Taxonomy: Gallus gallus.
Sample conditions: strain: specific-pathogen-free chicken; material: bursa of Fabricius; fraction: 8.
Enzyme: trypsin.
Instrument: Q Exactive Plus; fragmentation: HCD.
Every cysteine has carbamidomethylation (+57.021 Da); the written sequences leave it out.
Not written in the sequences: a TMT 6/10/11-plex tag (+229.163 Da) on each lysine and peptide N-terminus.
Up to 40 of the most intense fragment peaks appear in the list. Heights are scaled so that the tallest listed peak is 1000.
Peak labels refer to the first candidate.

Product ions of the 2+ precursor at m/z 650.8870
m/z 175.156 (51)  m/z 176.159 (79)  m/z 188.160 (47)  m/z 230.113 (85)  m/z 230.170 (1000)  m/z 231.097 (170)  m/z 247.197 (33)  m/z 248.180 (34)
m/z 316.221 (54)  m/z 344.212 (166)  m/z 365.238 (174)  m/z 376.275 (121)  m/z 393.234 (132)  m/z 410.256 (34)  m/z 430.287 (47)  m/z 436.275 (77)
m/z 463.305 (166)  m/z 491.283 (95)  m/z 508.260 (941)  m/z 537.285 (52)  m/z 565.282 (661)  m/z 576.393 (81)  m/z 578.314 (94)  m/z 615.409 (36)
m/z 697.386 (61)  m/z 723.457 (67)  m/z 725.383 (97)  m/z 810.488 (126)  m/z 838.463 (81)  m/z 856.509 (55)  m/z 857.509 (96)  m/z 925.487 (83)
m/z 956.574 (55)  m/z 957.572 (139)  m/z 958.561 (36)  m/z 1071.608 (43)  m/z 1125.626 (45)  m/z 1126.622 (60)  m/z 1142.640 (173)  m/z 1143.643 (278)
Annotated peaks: y1 376.275; y2 463.305; y3 576.393; y4 723.457; y5 810.488; y6 957.572; b1 344.212; b2 491.283; b3 578.314; b4 725.383; b5 838.463; b6 925.487; a1 316.221; a4 697.386; tag ion 230.170
Possible identities:
#1 NFSFLSK	0.99
Chemical formula: C56[13C]8H99N11[15N]2O15
Precursor error: +0.1 ppm
Cleavages seen: 6 of 6
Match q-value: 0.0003
Observed mass: 1299.759 Da
Residues whose order the peaks leave open: none